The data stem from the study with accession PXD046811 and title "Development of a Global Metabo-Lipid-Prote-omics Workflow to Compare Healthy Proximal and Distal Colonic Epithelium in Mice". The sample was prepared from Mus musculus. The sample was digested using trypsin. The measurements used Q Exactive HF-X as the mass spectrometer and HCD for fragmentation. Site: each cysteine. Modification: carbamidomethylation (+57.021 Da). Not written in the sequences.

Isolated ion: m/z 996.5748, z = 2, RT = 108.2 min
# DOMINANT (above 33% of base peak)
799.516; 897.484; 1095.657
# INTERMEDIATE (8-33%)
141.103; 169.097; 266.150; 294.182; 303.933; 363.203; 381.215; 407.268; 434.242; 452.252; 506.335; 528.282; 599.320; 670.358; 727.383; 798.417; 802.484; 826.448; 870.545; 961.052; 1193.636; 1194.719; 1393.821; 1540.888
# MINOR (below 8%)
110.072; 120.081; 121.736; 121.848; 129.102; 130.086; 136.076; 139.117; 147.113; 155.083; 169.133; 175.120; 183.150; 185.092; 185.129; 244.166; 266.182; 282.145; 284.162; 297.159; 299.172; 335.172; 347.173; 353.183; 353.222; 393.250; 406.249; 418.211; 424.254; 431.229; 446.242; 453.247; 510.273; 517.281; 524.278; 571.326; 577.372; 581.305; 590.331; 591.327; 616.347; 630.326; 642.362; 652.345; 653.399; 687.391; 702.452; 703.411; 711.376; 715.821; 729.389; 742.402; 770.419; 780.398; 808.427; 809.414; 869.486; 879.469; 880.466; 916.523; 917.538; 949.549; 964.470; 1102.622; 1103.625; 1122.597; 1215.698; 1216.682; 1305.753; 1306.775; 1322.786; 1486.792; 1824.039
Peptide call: APPSVFAQVPQAPPVLVFK
Match confidence: 0.99
Lower-ranked matches: none close
Calculated monoisotopic mass: 1991.1244 Da; Precursor mass error: +5.3 ppm; Bond coverage: 16 of 18; Protein match: Aspartate aminotransferase, cytoplasmic (Got1, P05201); Residues: 2-20; Protein's organism: Mus musculus; Order taken from the database: P10-Q11, P14-V15
Peak labels: 120.081 = immonium F | 129.102 = y1-H2O | 130.086 = y1-NH3 | 141.103 = a2 | 147.113 = y1 | 169.097 = b2 | 185.092 = int. PS | 266.150 = b3 | 282.145 = int. PPS | 284.162 = int. PSV | 294.182 = y2 | 297.159 = int. PQA | 299.172 = int. AQV | 335.172 = b4-H2O | 347.173 = int. FAQ | 353.183 = b4 | 381.215 = int. PPSV | 393.250 = y3 | 407.268 = int. PPVL | 424.254 = a5 | 431.229 = int. PSVF | 434.242 = b5-H2O | 446.242 = int. VFAQ | 452.252 = b5 | 453.247 = int. QVPQ | 506.335 = y4 | 528.282 = int. PPSVF | 571.326 = a6 | 581.305 = b6-H2O | 590.331 = int. PQAPPV | 599.320 = b6 | 630.326 = int. PSVFAQ | 642.362 = a7 | 652.345 = b7-H2O | 653.399 = int. PPVLVF | 670.358 = b7 | 702.452 = y6 | 770.419 = a8 | 780.398 = b8-H2O | 798.417 = b8 | 799.516 = y7 | 869.486 = a9 | 870.545 = y8 | 879.469 = b9-H2O | 880.466 = b9-NH3 | 897.484 = b9 | 961.052 = y18 2+ | 1095.657 = y10 | 1122.597 = b11 | 1193.636 = b12 | 1194.719 = y11 | 1305.753 = y12-NH3 | 1322.786 = y12 | 1393.821 = y13 | 1540.888 = y14 | 1824.039 = y17